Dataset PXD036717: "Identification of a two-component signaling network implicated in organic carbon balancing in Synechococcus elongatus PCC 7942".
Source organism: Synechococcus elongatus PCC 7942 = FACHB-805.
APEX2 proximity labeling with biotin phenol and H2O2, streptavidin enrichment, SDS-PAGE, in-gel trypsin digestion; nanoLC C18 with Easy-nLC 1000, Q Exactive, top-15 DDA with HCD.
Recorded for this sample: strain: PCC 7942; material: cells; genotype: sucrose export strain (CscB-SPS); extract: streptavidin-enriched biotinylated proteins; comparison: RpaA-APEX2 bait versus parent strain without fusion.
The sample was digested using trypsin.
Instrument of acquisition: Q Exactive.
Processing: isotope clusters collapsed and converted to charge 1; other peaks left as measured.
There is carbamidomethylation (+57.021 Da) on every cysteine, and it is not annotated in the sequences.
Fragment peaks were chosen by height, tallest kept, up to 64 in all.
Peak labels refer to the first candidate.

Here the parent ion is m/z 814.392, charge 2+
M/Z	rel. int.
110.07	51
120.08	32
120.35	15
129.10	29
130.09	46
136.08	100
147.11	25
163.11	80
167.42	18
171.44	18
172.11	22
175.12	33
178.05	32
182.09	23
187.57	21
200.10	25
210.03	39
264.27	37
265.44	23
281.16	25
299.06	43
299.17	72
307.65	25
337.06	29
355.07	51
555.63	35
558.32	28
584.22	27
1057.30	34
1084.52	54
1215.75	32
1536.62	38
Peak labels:
y1: 147.11
y9: 1084.52
b2: 200.10
b3: 299.17
y1-H2O: 129.10
y1-NH3: 130.09
b2-H2O: 182.09
b3-H2O: 281.16
a2: 172.11
Imm-F: 120.08
Imm-Y: 136.08
Proposed peptides:
- QAVMNPENTFYSVK | 0.90
Calculated monoisotopic mass: 1626.7712 Da | Bond coverage: 4 of 13 | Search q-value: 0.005 | Neutral mass: 1626.769 Da | Order not shown by the fragments: Q1-A2, M4-N5, P6-V13